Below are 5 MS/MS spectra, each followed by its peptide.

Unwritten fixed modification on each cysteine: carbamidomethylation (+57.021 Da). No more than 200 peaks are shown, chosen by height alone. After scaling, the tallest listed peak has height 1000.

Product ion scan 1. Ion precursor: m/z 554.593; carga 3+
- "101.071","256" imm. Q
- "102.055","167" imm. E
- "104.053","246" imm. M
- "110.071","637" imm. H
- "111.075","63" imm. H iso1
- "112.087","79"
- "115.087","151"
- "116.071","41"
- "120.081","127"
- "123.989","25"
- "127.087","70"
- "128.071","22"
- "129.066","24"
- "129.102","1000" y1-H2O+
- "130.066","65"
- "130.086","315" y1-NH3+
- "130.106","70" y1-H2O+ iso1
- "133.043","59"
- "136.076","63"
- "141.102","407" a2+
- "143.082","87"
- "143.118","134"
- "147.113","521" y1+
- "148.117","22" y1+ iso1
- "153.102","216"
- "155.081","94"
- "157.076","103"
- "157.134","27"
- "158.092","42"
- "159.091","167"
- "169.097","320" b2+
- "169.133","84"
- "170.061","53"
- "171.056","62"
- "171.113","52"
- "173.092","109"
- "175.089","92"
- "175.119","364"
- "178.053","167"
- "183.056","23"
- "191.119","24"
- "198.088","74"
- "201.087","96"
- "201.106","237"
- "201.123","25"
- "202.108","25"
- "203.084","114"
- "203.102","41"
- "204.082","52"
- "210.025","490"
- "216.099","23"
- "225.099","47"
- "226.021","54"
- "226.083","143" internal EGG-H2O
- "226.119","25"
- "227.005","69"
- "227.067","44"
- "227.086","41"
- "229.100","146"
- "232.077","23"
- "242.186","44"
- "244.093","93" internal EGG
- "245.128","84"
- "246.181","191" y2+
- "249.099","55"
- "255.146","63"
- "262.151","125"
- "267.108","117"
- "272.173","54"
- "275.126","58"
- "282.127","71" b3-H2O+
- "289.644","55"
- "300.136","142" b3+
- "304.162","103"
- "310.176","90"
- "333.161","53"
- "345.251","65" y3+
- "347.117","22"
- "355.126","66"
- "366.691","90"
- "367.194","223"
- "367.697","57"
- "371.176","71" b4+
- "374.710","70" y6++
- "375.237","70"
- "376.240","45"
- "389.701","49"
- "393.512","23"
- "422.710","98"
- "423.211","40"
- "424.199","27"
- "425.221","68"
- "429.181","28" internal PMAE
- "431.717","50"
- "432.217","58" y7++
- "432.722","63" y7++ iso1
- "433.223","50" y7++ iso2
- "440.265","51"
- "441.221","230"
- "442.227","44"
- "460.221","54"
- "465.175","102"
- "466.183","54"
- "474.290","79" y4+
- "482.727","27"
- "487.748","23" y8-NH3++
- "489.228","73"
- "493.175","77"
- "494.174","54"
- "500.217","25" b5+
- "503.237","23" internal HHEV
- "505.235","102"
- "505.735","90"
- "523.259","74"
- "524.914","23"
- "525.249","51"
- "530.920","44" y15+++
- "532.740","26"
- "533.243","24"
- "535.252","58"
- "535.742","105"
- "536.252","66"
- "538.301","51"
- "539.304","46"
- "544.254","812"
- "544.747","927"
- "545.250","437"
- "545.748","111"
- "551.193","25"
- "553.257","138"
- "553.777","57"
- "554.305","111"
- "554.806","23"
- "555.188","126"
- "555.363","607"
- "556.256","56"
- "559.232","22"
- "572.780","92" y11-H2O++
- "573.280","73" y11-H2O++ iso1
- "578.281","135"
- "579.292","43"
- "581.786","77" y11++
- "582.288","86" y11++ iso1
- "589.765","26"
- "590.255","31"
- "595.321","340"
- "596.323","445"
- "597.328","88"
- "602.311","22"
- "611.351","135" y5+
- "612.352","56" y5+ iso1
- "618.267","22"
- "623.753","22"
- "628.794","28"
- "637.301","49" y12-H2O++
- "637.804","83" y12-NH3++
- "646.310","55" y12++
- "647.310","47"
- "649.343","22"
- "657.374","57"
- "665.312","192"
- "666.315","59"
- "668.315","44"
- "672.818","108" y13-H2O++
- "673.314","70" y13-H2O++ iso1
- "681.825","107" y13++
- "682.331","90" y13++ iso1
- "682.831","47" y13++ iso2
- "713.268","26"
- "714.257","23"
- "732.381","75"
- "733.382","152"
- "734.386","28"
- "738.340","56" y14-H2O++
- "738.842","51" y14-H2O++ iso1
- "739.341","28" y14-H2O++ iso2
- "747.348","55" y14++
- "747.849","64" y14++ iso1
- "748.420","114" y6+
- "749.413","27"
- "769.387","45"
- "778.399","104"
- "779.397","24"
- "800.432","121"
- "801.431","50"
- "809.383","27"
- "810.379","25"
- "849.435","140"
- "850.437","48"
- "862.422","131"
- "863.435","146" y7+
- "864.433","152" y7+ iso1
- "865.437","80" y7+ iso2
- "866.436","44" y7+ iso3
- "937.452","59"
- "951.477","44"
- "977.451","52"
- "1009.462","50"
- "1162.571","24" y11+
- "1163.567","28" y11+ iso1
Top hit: APMAEGGGQN(deam)HHEVVK
Probability: 98%
Also possible: none
Elemental formula: C69H108N22O24S
Residues the ladder does not order: G6-Q9

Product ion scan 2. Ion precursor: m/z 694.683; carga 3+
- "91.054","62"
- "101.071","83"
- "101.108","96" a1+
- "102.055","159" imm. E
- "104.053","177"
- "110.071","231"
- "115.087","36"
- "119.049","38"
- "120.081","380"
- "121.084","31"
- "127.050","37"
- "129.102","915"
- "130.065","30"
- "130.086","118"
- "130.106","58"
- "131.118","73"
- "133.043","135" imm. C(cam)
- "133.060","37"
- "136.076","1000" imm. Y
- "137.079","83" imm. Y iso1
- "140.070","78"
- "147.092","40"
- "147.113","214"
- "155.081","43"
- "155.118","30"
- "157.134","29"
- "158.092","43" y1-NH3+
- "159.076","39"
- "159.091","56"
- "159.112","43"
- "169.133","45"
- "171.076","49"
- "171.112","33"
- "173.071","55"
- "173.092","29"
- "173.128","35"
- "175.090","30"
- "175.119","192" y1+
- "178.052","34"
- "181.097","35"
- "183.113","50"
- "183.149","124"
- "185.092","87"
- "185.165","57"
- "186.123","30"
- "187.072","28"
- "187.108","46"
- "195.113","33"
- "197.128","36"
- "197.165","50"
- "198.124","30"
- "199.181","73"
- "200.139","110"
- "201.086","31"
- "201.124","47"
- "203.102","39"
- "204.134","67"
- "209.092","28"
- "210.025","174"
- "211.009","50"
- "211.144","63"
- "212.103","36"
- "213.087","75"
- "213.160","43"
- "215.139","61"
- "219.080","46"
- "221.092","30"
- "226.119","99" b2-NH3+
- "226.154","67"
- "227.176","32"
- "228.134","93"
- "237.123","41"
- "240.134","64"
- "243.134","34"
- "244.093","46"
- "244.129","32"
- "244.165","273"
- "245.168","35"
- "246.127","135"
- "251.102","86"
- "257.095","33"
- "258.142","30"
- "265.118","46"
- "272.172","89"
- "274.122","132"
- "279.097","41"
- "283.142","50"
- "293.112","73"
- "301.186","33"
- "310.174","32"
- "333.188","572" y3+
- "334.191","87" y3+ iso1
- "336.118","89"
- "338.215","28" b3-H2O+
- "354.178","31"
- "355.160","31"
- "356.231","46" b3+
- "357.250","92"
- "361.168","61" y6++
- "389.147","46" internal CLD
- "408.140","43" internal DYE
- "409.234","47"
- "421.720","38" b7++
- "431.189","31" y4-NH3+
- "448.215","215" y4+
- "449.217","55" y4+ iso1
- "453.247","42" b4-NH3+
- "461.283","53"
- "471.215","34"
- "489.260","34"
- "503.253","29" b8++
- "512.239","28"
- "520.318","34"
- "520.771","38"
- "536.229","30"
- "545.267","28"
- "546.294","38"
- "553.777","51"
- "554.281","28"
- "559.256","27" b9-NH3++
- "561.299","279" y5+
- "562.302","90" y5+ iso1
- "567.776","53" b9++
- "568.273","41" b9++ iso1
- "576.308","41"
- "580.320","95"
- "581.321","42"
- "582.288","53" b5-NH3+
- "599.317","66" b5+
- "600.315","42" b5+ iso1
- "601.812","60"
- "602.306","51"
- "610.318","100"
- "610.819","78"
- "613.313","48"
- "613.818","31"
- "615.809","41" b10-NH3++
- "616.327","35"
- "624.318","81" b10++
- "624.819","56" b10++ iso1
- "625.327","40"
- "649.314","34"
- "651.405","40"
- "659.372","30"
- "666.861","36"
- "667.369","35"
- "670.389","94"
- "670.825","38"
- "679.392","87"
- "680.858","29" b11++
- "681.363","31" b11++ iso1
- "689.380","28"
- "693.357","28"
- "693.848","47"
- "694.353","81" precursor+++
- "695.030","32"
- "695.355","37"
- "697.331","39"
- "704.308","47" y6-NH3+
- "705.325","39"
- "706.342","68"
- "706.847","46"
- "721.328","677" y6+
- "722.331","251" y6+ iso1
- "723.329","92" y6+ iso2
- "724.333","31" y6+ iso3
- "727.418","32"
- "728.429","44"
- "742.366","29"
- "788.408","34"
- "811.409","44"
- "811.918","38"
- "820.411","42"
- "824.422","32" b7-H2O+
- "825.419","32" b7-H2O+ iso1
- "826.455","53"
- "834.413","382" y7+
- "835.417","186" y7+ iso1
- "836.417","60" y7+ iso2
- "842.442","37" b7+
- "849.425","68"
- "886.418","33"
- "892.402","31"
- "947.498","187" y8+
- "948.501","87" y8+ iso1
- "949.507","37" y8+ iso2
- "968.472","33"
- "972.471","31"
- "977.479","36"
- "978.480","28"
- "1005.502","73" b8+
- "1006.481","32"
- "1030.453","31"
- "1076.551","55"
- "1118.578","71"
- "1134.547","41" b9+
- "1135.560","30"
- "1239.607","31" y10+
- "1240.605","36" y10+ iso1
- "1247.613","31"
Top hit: KNLNEKDYELLCLDGTR isolated at M+1
Probability: 90%
Also possible: none
Elemental formula: C88H145N25O31S
Residues the ladder does not order: K1-L3, N4-E5, K6-D7, G15-T16

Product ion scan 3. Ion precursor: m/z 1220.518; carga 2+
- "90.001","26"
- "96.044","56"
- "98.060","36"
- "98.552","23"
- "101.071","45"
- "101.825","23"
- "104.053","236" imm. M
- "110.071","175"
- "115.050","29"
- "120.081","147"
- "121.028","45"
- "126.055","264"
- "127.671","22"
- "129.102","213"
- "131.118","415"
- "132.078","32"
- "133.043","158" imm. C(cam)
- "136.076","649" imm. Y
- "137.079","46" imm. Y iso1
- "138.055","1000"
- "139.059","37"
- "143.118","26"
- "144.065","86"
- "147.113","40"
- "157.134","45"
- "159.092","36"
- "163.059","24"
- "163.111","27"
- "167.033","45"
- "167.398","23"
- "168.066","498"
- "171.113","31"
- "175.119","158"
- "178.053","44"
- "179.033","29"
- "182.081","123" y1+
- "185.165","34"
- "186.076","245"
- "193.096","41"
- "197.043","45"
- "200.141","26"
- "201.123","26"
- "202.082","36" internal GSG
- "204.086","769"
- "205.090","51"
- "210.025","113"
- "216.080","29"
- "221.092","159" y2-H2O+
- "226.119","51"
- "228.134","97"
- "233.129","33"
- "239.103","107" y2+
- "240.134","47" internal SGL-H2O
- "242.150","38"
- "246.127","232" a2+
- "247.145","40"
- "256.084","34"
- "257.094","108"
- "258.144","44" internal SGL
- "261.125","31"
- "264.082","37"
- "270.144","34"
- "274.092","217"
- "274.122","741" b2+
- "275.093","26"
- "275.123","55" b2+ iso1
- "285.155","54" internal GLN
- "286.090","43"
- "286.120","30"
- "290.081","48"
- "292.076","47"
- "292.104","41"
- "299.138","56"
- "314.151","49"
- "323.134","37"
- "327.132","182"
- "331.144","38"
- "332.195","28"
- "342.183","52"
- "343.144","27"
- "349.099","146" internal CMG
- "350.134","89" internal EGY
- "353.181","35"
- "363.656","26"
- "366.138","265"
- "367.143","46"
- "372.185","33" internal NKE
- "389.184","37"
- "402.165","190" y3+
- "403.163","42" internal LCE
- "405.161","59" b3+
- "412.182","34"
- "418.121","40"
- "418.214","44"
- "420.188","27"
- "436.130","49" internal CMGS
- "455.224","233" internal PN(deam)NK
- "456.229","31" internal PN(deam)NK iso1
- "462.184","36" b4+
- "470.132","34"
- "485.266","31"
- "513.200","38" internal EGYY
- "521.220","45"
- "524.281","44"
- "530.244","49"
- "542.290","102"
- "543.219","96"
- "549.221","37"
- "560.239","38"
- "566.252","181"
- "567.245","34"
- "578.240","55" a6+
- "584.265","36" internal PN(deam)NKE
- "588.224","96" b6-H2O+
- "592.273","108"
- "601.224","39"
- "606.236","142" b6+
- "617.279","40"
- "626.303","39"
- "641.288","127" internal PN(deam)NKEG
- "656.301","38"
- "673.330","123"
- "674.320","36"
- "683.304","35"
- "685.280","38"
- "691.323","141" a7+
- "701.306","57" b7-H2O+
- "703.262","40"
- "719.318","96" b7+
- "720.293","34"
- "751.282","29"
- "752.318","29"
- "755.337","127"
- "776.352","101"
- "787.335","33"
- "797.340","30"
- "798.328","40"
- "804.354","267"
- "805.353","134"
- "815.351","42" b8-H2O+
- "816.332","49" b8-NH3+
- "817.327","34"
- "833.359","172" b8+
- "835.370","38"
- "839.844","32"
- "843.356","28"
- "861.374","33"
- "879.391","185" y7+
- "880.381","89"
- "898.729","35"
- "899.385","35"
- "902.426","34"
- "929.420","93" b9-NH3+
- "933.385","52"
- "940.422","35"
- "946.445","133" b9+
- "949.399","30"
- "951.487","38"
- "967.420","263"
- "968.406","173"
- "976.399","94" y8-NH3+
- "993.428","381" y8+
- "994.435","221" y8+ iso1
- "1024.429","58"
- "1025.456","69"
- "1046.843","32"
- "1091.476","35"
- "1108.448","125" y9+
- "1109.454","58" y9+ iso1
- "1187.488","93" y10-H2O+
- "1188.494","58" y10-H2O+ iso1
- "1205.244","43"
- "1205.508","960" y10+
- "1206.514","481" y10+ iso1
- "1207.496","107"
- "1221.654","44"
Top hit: LCMGSGLNLCEPN(deam)NKEGYYGY
Probability: 95%
Also possible: none
Elemental formula: C104H154N26O36S3
Residues the ladder does not order: L1-C2, S5-G6, C10-E11, K15-Y18

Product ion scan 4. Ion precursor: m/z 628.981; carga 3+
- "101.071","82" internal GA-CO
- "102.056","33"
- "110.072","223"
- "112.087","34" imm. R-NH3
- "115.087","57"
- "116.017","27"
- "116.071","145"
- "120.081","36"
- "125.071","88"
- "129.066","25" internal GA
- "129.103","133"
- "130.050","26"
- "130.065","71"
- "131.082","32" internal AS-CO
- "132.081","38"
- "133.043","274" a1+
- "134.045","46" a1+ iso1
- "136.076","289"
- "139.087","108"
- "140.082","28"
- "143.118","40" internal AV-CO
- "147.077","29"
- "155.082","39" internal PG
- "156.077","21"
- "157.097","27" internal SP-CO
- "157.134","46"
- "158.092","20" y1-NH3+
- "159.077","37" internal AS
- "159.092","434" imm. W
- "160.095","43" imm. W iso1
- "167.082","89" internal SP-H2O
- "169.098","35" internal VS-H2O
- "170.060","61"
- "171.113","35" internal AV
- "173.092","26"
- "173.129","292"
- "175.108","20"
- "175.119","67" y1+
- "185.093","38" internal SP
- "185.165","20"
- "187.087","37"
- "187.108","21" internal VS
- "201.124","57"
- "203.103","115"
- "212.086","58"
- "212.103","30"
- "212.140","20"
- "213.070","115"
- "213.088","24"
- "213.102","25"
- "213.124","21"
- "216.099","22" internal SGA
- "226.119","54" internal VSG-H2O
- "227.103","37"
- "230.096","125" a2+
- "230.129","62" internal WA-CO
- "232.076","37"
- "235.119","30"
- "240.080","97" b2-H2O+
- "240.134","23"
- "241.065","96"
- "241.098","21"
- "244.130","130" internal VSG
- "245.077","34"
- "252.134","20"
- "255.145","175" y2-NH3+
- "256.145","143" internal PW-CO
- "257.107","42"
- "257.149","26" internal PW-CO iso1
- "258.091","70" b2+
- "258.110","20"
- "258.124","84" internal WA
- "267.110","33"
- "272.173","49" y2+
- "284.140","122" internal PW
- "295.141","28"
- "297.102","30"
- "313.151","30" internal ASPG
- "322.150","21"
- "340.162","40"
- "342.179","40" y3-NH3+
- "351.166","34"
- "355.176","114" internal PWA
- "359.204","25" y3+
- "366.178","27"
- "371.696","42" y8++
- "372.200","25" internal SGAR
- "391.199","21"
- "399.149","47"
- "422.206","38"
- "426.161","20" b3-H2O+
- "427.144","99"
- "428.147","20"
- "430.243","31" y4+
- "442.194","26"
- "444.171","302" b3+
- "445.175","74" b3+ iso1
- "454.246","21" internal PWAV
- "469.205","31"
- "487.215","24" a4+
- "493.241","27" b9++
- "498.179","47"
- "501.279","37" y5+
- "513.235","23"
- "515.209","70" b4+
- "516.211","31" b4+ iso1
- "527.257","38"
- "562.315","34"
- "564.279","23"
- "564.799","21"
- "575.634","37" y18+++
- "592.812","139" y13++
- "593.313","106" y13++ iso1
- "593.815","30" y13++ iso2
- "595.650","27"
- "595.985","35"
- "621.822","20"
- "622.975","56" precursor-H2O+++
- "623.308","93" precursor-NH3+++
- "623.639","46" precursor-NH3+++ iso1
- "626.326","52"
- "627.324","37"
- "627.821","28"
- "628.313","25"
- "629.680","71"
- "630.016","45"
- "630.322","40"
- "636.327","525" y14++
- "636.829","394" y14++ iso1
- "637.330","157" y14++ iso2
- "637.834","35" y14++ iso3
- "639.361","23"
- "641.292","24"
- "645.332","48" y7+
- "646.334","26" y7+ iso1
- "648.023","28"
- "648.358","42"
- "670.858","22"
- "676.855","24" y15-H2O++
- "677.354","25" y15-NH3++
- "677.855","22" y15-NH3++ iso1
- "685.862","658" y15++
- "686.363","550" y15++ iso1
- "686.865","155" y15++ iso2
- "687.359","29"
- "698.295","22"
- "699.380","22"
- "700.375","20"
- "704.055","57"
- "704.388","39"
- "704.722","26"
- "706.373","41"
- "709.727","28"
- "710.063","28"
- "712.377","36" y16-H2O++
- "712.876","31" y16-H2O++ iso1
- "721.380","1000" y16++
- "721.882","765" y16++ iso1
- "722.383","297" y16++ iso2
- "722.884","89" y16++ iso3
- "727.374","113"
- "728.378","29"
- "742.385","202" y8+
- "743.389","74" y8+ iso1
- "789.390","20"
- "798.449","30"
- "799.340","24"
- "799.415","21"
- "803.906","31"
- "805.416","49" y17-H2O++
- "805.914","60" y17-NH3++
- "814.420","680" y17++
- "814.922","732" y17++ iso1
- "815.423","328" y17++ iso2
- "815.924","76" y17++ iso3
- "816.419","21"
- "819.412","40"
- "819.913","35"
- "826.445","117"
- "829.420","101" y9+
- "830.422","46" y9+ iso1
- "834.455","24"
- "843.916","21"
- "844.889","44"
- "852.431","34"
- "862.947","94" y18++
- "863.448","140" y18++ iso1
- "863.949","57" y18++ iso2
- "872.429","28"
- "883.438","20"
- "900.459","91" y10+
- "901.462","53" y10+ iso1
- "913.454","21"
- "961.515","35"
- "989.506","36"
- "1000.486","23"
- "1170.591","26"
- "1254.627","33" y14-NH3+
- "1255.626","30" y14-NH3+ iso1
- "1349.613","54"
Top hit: CPWAVSGARASPGSAASPR
Probability: 90%
Also possible: none
Elemental formula: C79H125N27O25S
Residues the ladder does not order: G7-R9, G13-S14

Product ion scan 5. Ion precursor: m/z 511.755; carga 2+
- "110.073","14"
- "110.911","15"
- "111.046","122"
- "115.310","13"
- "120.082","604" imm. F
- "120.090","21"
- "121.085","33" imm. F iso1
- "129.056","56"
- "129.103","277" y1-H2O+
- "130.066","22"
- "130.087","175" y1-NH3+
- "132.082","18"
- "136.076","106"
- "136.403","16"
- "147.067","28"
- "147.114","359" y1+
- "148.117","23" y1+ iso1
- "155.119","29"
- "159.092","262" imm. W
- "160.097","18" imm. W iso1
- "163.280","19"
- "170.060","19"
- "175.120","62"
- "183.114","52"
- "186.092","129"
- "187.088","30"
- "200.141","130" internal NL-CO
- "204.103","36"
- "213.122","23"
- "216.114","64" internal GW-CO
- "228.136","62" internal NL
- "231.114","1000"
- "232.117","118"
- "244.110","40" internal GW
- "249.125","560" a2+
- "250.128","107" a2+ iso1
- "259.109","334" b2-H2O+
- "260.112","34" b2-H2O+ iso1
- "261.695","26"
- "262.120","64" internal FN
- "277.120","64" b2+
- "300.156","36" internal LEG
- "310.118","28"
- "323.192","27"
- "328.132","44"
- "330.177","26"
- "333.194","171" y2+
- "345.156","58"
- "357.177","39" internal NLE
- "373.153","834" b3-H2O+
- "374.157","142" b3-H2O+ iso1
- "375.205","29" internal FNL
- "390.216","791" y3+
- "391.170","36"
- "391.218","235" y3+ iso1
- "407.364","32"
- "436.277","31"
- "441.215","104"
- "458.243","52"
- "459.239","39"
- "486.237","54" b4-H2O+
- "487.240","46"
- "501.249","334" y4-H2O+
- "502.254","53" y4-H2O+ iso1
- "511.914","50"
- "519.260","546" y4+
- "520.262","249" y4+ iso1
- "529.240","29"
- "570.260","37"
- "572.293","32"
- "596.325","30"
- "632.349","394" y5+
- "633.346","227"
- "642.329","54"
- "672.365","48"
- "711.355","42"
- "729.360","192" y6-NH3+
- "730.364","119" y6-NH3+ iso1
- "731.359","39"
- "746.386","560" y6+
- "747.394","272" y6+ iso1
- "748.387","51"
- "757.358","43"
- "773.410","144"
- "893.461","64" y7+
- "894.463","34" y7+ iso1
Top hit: Q(deam)FNLEGWK
Probability: 99%
Also possible: none
Elemental formula: C48H67N11O14
Residues the ladder does not order: none

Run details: The sample material stems from Homo sapiens. Fragmentation type: HCD.